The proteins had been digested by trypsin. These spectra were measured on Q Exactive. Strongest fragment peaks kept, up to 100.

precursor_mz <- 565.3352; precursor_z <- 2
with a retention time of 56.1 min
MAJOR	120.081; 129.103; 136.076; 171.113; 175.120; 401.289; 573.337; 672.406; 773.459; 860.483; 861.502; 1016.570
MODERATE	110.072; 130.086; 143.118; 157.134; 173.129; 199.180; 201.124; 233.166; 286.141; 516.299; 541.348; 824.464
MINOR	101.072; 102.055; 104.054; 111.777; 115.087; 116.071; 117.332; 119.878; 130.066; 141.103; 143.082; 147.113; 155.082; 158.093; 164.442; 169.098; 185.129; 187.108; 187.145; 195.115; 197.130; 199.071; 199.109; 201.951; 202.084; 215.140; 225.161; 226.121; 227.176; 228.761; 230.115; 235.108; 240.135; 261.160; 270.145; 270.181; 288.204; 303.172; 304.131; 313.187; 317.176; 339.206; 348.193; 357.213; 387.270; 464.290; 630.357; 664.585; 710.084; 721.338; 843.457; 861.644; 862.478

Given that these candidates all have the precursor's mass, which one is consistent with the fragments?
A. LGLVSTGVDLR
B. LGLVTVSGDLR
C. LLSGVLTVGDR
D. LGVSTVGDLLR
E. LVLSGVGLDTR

Option D.

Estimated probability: 99%
Peak identities:
860.48  y8
573.34  y5
401.29  y3
672.41  y6
773.46  y7
175.12  y1
171.11  b2
1016.57  y10
201.12  TV internal
173.13  TV-CO internal
143.12  a2
824.46  b9-H2O
199.18  LL-CO internal
286.14  GDL internal
187.11  VS internal
339.21  b4-H2O
169.10  VS-H2O internal
843.46  y8-NH3
270.18  b3
158.09  y1-NH3
227.18  LL internal
288.20  y2
357.21  b4